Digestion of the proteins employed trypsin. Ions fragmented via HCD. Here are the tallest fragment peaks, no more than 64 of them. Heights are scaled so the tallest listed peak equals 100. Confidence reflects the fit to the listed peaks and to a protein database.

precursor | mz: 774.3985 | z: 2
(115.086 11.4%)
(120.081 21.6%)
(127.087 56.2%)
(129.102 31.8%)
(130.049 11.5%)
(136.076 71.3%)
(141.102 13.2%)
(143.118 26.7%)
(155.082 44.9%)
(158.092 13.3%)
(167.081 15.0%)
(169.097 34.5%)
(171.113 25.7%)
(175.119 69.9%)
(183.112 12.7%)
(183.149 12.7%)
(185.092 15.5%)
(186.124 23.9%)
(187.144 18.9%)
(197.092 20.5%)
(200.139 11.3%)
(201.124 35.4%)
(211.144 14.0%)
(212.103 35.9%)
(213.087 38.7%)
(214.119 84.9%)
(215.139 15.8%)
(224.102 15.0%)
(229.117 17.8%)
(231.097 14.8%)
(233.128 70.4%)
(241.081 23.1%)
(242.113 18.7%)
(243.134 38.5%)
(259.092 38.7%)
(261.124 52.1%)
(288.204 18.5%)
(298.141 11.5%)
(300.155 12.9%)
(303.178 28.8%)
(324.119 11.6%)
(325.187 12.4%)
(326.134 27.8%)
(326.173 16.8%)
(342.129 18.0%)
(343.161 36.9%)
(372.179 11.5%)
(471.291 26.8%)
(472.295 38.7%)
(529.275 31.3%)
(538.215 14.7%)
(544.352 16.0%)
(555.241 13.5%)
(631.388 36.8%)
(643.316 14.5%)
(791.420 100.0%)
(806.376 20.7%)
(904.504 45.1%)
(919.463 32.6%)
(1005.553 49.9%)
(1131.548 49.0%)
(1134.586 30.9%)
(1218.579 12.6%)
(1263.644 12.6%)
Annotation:
175.119 y1+
288.204 y2+
544.352 y4+
631.388 y5+
791.420 y6+
904.504 y7+
1005.553 y8+
1134.586 y9+
1263.644 y10+
158.092 y1-NH3+
300.155 internal GLE
372.179 internal LEE
First choice: NGLEETIC[Carbamidomethyl]SAK[Carbamidomethyl]IR
Probability: 0.75
Measured neutral mass: 1546.782 Da